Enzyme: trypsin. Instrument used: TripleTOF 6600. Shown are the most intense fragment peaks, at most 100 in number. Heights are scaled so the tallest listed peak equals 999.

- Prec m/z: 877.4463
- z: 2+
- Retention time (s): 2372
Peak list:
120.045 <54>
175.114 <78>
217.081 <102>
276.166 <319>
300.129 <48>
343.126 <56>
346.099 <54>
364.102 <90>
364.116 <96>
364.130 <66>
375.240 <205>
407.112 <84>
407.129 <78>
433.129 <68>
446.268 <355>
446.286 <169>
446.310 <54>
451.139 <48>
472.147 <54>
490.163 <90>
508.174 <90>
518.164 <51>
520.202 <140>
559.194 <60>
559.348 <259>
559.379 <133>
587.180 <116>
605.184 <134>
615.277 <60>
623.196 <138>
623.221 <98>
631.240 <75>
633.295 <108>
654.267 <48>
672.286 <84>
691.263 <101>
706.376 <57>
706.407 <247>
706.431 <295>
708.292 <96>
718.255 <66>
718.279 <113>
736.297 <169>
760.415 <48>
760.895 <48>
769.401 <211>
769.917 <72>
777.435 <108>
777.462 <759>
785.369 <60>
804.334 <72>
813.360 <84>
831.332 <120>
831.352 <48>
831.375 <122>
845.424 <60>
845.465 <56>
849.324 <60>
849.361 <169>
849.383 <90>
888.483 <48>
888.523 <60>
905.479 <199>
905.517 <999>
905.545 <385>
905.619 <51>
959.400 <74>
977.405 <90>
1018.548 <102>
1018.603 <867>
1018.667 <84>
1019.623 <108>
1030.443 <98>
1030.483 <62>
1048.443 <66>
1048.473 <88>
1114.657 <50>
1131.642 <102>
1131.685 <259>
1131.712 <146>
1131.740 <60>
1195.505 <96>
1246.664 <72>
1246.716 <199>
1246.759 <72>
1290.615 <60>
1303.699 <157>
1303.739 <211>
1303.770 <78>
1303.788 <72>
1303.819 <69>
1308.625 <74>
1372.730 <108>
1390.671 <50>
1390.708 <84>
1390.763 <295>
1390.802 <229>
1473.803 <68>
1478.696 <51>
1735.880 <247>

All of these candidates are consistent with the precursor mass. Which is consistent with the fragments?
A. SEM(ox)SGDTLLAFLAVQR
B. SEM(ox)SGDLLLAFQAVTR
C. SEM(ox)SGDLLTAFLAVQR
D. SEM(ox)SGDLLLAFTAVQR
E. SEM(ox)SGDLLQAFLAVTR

The answer is E. A count of matched b and y ions gives 11 for A, 20 for B, 15 for C, 15 for D and 26 for E.

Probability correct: 0.99
Interpreted peaks:
y1: 175.114
b2: 217.081
y2: 276.166
b3-H2O: 346.099
b3: 364.116
y3: 375.240
b4-H2O: 433.129
y4: 446.268
b4: 451.139
b5-H2O: 490.163
b5: 508.174
b6-CH4SO: 559.194
y5: 559.348
b6-H2O: 605.184
b6: 623.196
b7-CH4SO: 672.286
y6: 706.431
a7: 708.292
b7-H2O: 718.279
b7: 736.297
y7-NH3: 760.415
y14-NH3 2+: 760.895
y14 2+: 769.401
y7: 777.462
b8-CH4SO: 785.369
b8-H2O: 831.352
b8: 849.361
y8-NH3: 888.483
y8: 905.517
b9-H2O: 959.400
b9: 977.405
y9: 1018.603
y9 isotope: 1019.623
b10-H2O: 1030.443
b10: 1048.473
y10-NH3: 1114.657
y10: 1131.685
b11: 1195.505
y11: 1246.716
b12-H2O: 1290.615
y12: 1303.739
b12: 1308.625
y13-H2O: 1372.730
y13: 1390.763
y14-CH4SO: 1473.803
b14: 1478.696